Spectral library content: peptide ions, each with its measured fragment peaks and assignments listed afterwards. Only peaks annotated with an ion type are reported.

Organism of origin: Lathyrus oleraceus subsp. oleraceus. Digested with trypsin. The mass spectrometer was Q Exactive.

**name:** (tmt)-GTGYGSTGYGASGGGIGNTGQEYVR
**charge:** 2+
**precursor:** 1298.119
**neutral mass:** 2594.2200
m/z|INTENSITY|annotation
136.077|0.36|immonium Y
158.093|0.19|y1-NH3
175.119|0.69|y1
230.170|1.00|intact tag
257.161|0.25|y2-NH3
259.197|0.15|a1
287.192|0.37|b1
315.129|0.14|internal-GQE
360.245|0.44|a2
388.240|0.31|b2
437.252|0.22|y3
445.261|0.48|b3
580.331|0.62|a4
608.324|0.51|b4
665.346|0.31|b5
751.376|0.37|y6
852.422|0.32|y7
1073.505|0.22|b9
1130.531|0.30|b10
1394.668|0.23|y14
Certainty: 0.99

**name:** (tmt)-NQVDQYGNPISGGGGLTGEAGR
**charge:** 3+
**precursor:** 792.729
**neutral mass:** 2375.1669
m/z|INTENSITY|annotation
136.076|0.42|immonium Y
158.092|0.08|y1-NH3
175.119|0.23|y1
230.170|0.34|intact tag
244.093|0.07|internal-DQ
303.178|0.19|y3
344.212|0.14|b1
444.277|0.10|a2
472.272|0.57|b2
489.244|0.15|y5
543.346|0.08|a3
571.341|0.30|b3
590.288|0.14|y6
686.367|0.84|b4
786.432|0.07|a5
814.426|0.86|b5
817.415|0.14|y9
874.438|0.20|y10
931.459|0.40|y11
949.496|0.07|a6
977.487|0.10|b6
1000.480|0.07|y12-H2O
1018.492|1.00|y12
1034.509|0.20|b7
1120.560|0.08|a8
1131.567|0.09|y13
1148.556|0.51|b8
1228.633|0.13|y14
Certainty: 0.99

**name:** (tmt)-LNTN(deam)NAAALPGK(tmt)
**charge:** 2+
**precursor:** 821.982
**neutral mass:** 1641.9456
m/z|INTENSITY|annotation
230.170|0.65|intact tag
257.124|0.04|internal-NAA
315.259|0.16|a1
328.162|0.03|internal-NAAA
343.254|0.17|b1
376.276|0.15|y1
429.303|0.03|a2
433.298|0.04|y2
457.297|0.15|b2
530.350|1.00|y3
558.345|0.07|b3
643.435|0.14|y4
673.372|0.49|b4
714.471|0.04|y5
785.513|0.03|y6
787.414|0.12|b5
858.451|0.12|b6
901.497|0.04|a7
929.488|0.18|b7
970.586|0.11|y8
972.534|0.04|a8
983.508|0.04|b8-NH3
1000.526|0.21|b8
1085.623|0.06|y9
1113.612|0.10|b9
1642.952|0.11|p
Certainty: 0.99

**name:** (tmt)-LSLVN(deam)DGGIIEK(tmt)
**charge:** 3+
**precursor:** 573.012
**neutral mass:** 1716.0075
m/z|INTENSITY|annotation
173.056|0.03|internal-DG
230.170|0.44|intact tag
231.061|0.08|internal-N(deam)D
288.083|0.06|internal-N(deam)DG
315.259|0.11|a1
343.254|0.21|b1
345.104|0.03|internal-N(deam)DGG
376.276|0.69|y1
402.292|0.04|a2
412.276|0.06|b2-H2O
430.286|0.49|b2
487.308|0.11|y2-H2O
505.319|1.00|y2
515.376|0.18|a3
525.360|0.11|b3-H2O
543.371|0.72|b3
614.443|0.08|a4
618.402|0.69|y3
642.439|0.57|b4
757.466|0.21|b5
854.483|0.03|b6-H2O
872.494|0.17|b6
929.514|0.16|b7
958.542|0.16|a8
968.527|0.04|b8-H2O
986.535|0.46|b8
1071.621|0.07|a9
1099.620|0.03|b9
Certainty: 0.99